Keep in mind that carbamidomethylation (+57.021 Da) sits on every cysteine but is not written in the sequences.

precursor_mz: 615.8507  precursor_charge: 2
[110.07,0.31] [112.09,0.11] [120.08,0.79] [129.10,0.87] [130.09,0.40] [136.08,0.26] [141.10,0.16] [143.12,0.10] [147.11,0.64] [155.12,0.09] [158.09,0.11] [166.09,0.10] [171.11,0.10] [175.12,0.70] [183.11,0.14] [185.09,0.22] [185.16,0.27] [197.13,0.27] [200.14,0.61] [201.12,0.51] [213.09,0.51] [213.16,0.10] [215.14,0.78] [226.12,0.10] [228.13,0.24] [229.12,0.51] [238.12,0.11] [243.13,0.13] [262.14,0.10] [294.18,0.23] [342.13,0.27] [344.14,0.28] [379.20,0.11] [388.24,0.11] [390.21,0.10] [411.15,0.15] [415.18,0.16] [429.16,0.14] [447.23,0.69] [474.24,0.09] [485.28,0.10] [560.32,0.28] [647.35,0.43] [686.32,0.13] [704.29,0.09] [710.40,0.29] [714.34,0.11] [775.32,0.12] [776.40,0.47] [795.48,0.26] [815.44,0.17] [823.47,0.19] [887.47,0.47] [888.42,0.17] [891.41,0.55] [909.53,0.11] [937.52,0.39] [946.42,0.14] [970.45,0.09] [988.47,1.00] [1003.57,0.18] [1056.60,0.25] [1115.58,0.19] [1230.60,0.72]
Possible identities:
* NITRPQINFK 0.99
Mass error: -1.0 ppm | Backbone bonds with an ion: 6 of 9 | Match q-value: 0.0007 | Stretches of unproven order: N1-I2, T3-R4, P5-Q6
Interpreted peaks:
* 147.11 = y1
* 294.18 = y2
* 1003.57 = y8
* 228.13 = b2
* 485.28 = b4
* 710.40 = b6
* 823.47 = b7
* 937.52 = b8
* 129.10 = y1-18
* 130.09 = y1-17
* 390.21 = y3-18
* 200.14 = a2
* 795.48 = a7
* 909.53 = a8
* 112.09 = Imm-R-17
* 120.08 = Imm-F

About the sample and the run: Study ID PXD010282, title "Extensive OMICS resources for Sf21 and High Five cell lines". The study's record names Spodoptera frugiperda and Trichoplusia ni. Experimental condition: strain: Sf21; material: cells; extract: tryptic peptides, high pH reversed-phase prefractionated; method: MaxQuant Andromeda peak list, HCD FTMS. Digest: trypsin. The software merged each recognised isotope cluster into one peak at charge 1.